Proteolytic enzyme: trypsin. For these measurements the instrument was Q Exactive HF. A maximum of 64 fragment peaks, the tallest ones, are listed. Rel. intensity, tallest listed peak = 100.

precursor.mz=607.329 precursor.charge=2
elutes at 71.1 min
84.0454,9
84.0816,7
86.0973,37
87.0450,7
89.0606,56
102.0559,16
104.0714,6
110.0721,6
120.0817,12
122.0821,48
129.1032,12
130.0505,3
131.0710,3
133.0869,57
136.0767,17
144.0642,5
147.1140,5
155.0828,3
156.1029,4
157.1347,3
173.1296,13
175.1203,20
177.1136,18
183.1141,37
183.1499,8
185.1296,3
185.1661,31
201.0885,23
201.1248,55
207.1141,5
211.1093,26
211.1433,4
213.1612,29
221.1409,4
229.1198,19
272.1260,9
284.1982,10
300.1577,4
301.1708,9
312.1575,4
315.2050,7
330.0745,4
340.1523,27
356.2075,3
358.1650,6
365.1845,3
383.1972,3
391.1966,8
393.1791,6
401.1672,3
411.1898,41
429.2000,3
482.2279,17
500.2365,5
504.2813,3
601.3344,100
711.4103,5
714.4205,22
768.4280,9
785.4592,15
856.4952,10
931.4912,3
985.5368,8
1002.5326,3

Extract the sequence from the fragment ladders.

Neutral precursor mass: 1212.643 Da, from m/z 607.329 at charge 2+.

For the y series, read from the C-terminus and start from water plus a proton (19.018):
y1 175.1203: +156.1025 = R
y3 391.1966: +216.0763 = a gap (could be D + T, or E + S, in either order)
y4 504.2813: +113.0847 = L/I
y5 601.3344: +97.0531 = P
y6 714.4205: +113.0861 = L/I
y7 785.4592: +71.0387 = A
y8 856.4952: +71.0360 = A
y9 985.5368: +129.0416 = E
Gap between the last y ion and the whole peptide (MH+): 228.11 = a gap (could be D + L/I, or E + V, in either order)

b series, N-terminal residue first, counted from a proton (1.007):
b2 229.1198: +228.1125 = a gap (could be D + L/I, or E + V, or M + P, in either order)
b3 358.1650: +129.0452 = E
b4 429.2000: +71.0350 = A
b5 500.2365: +71.0365 = A

Sequence with mass gaps: [gap 228.1125]EAALPL[gap 216.0763]R. Any L could be I.

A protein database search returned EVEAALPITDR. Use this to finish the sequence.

Gap 228.1125 -> EV (228.111)
Gap 216.0763 -> TD (216.075)
Whole peptide: calculated 1212.635 Da, measured 1212.643.

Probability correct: 99%
What each peak is: 601.3344 -> y5, 201.1248 -> a2, 411.1898 -> b4-H2O, 86.0973 -> imm(L/I), 340.1523 -> b3-H2O, 211.1093 -> b2-H2O, 201.0885 -> int(EA), 714.4205 -> y6, 175.1203 -> y1, 229.1198 -> b2, 482.2279 -> b5-H2O, 102.0559 -> a1, 785.4592 -> y7, 856.4952 -> y8, 84.0454 -> imm(E-H2O), 301.1708 -> y5++, 272.1260 -> int(EAA), 768.4280 -> y7-NH3, 391.1966 -> y3, 985.5368 -> y9, 358.1650 -> b3, 500.2365 -> b5, 300.1577 -> int(VEA), 429.2000 -> b4, 504.2813 -> y4, 185.1296 -> int(AL), 157.1347 -> int(AL-CO)